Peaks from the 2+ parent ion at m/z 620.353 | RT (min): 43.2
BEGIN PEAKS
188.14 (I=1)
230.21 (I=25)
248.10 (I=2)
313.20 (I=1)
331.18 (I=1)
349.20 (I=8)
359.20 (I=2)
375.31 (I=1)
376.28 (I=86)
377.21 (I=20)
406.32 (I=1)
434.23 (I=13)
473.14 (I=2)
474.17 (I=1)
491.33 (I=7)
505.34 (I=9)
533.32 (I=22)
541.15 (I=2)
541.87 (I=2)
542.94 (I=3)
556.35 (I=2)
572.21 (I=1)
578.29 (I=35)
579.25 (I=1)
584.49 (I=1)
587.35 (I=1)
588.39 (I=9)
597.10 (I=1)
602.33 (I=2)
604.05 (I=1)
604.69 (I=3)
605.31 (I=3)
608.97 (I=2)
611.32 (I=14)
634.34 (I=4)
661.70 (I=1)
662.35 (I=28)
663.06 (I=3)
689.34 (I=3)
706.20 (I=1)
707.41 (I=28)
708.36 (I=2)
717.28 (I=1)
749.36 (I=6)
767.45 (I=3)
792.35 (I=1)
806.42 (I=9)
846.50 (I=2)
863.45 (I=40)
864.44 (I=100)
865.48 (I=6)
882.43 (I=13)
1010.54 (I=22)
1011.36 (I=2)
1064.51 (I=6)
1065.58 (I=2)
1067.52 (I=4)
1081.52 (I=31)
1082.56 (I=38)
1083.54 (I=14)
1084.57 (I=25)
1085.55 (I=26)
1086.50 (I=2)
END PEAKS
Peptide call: [+229.1629]-FGVESDK[+229.1629] [99%]
PTMs: a TMT 6/10/11-plex tag on the N-terminus and a TMT 6/10/11-plex tag on K7; Formula: C50[13C]8H92N10[15N]2O17; Monoisotopic mass: 1238.6912 Da; Matched intensity: 62%; From protein: Pericentriolar material 1 protein (PCM1, Q15154); Observed mass: 1238.691 Da; Order not fixed by the main ion series: none
Fragment ions:
- y1, 376.28
- y2, 491.33
- y3, 578.29
- y4, 707.41
- y5, 806.42
- y6, 863.45
- b1, 377.21
- b2, 434.23
- b3, 533.32
- b4, 662.35
- b5, 749.36
- b6, 864.44
- y1-NH3, 359.20
- y4-H2O, 689.34
- a1, 349.20
- a3, 505.34
- a4, 634.34
- parent-H2O++, 611.32
- y3 13C, 579.25
- y4 13C, 708.36
- b6 13C, 865.48

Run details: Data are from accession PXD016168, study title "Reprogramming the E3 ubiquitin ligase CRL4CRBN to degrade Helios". The sample was sourced from Homo sapiens. Recorded for this sample: run type: fraction series; strain: Jurkat; material: cells; health: T-cell acute lymphoblastic leukemia cell line; time: 4 hours; tmt channels: vehicle (DMSO) x3, ALV1 1 µM, ALV2 1 µM; fraction: 4. Protein digestion was performed with trypsin. Run on Orbitrap Fusion Lumos, fragmented with CID. The fragment scans are low resolution (about ±0.5 m/z).